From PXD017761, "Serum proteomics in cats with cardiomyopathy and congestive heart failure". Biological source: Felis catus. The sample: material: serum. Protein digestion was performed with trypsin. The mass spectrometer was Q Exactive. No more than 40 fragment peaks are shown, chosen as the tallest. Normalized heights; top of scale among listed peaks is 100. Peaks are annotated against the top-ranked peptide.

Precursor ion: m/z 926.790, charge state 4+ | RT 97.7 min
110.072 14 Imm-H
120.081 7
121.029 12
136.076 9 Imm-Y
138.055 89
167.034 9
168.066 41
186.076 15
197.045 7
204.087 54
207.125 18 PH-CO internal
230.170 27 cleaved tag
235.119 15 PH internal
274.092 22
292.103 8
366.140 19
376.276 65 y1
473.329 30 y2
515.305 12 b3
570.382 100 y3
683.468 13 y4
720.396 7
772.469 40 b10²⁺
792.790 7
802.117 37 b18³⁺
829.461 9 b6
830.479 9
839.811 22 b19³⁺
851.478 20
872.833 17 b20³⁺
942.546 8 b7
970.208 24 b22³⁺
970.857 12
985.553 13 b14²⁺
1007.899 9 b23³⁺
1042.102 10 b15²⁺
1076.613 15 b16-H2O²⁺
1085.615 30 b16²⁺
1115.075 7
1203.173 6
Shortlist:
1. [TMT6plex]-AVDQSVLLMK[TMT6plex]PEAELSPHLVYELLPPK[TMT6plex], near certain, 99%
Mods: a TMT 6/10/11-plex tag on the N-terminus, a TMT 6/10/11-plex tag on K10 and a TMT 6/10/11-plex tag on K27
Elemental formula: C163[13C]12H286N35[15N]3O46S
Theoretical neutral mass: 3703.1243 Da
Explained intensity: 60%
Bonds covered: 15 of 26
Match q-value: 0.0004
Source protein: Pregnancy zone protein-like (PZP, A0ABI7YCX2)
Protein's organism: Felis catus
Precursor neutral mass: 3703.131 Da
Order not fixed by the main ion series: A1-D3, Q4-V6, L8-K10, P11-E14, P17-H18, Y21-E22